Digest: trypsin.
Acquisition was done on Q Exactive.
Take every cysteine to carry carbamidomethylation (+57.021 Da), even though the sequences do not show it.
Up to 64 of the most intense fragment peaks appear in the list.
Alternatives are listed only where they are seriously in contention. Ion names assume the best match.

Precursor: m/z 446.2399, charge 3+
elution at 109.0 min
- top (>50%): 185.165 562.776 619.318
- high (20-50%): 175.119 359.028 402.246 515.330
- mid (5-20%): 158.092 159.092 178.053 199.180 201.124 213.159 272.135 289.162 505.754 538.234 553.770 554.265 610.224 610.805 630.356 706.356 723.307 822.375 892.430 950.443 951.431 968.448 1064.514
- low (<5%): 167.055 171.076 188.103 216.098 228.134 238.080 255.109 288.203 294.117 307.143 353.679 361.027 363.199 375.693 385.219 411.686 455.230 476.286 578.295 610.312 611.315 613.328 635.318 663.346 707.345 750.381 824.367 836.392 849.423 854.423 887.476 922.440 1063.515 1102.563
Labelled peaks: nothing assigned
Likeliest peptide: unidentified
Measured neutral mass: 1335.698 Da